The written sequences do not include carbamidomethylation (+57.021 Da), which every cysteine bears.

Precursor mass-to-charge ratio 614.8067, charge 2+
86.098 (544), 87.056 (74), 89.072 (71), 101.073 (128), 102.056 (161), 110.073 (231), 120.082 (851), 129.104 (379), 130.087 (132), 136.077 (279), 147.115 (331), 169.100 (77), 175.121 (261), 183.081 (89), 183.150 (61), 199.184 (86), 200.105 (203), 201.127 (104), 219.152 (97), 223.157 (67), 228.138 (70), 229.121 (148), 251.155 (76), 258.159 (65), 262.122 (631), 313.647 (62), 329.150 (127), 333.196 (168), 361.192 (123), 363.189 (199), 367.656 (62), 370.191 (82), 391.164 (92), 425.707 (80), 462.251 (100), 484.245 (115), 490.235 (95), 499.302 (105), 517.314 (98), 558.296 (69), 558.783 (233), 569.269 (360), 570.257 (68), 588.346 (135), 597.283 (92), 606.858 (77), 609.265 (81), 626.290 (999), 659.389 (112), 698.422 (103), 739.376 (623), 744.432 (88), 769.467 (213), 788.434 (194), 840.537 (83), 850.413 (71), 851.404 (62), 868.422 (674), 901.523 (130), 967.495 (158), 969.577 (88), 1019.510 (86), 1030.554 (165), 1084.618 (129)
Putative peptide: GGFVELGPCHR [very strong]
PTMs: only the fixed ones
Theoretical neutral mass: 1227.5819 Da
Matched intensity: 57%
Bond coverage: 6 of 10
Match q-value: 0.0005
Observed mass: 1227.599 Da
Termini: one end was not made by the enzyme
Order taken from the database: G1-F3, P8-H10
Labelled peaks:
86.10 → immonium L/I
87.06 → a2+
102.06 → immonium E
110.07 → immonium H
120.08 → immonium F
175.12 → y1+
201.13 → internal VE-CO
229.12 → internal VE
262.12 → b3+
313.65 → y5++
333.20 → a4+
361.19 → b4+
370.19 → y6++
425.71 → y7-H2O++
484.25 → y8++
490.24 → b5+
569.27 → y4+
609.27 → y5-NH3+
626.29 → y5+
739.38 → y6+
850.41 → y7-H2O+
851.40 → y7-NH3+
868.42 → y7+
967.50 → y8+

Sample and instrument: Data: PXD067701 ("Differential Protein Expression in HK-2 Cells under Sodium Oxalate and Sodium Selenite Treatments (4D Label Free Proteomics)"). The sample analysed here came from Homo sapiens. Human proximal tubular HK-2 cells were exposed to sodium oxalate (with sodium selenite also studied) to investigate oxalate-induced injury and ferroptosis by label-free proteomics. These runs hold untreated HK-2 cells and sodium oxalate-treated cells, three replicates each. Experimental condition: strain: HK-2; material: cells. The sample was digested using trypsin. Spectra were recorded on Q Exactive using HCD fragmentation.